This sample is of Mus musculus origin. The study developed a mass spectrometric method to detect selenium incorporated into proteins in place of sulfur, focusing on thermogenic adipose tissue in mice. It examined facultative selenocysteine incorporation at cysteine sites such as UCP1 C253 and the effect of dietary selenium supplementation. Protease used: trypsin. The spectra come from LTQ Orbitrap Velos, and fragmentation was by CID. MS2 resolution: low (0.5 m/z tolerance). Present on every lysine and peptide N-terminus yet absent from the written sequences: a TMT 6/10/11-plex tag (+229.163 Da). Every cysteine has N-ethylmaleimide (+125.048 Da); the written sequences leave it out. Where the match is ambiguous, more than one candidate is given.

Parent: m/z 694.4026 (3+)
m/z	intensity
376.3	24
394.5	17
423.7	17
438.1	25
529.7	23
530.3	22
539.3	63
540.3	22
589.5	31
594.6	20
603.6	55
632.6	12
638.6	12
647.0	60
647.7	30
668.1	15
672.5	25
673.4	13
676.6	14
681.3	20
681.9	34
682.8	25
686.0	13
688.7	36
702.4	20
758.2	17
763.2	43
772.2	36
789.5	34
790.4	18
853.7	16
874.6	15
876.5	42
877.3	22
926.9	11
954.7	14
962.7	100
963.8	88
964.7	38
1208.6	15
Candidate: KISSPSFSSYYK, probability 0.99
Modified residues: only the fixed ones; Theoretical neutral mass: 2080.1813 Da; Bonds covered: 8 of 11; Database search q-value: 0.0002; Source protein: DnaJ homolog subfamily C member 15 (Dnajc15, Q78YY6); Species: Mus musculus; Order taken from the database: K1-S3, P5-S6
Interpreted peaks: 376.3 y1; 394.5 b3(2+); 438.1 b4(2+); 529.7 b6(2+); 539.3 y2; 540.3 y2 M+1; 594.6 b7-18(2+); 603.6 b7(2+); 647.0 b8(2+); 647.7 y9(2+); 672.5 a2; 681.3 b9-18(2+); 688.7 precursor-18(3+); 702.4 y3; 763.2 b10-18(2+); 772.2 b10(2+); 789.5 y4; 790.4 y4 M+1; 853.7 b11(2+); 874.6 b4; 876.5 y5; 877.3 y5 M+1; 954.7 b5-17